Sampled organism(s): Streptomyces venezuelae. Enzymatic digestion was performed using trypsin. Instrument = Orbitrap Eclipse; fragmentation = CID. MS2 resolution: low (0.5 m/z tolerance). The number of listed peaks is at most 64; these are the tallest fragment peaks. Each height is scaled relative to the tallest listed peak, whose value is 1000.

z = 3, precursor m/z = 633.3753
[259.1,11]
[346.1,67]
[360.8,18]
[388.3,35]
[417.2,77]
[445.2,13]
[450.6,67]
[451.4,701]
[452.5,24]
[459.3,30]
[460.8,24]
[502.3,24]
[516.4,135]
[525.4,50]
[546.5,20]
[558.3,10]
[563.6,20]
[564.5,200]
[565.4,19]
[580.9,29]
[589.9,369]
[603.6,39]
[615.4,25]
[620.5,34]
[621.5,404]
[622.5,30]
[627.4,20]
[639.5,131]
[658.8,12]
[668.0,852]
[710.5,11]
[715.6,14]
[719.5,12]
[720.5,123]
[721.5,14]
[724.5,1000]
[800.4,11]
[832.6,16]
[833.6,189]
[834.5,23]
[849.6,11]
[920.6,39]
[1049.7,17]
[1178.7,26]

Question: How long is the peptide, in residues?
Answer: 13 residues long.

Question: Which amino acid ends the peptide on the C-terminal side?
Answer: K, that is, lysine.

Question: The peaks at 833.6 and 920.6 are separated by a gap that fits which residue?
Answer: The observed gap, 87.0, agrees with the residue mass of serine (S), 87.0.

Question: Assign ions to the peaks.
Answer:
451.4: y1 +K[TMTpro]
564.5: y2 +L
720.5: y4 +VG
849.6: y5 +E
833.6: b6
417.2: b6^2
920.6: b7 +S
460.8: b7^2
1049.7: b8 +E
525.4: b8^2
668.0: b11^2 +EVG
724.5: b12^2 +L
502.3: b3-H2O
516.4: b8-H2O^2
589.9: y8^2 or b9^2
621.5: y3 or b4
639.5: y9^2 or b10^2
627.4: parent-H2O^3
452.5: y1 isotope
565.4: y2 isotope
721.5: y4 isotope
834.5: b6 isotope

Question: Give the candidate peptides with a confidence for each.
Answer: [TMTpro]-TGGTVISEEVGLK[TMTpro] (prob. 99%)

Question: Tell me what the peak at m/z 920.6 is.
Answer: m/z: 920.6 | Ion: b7 | Description: the first 7 residues (TGGTVIS), charge 1+

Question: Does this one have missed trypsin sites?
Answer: The peptide contains none.

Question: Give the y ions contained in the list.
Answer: y1, y2, y4 and y5.

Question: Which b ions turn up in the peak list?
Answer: b6, b7, b8, b11 and b12.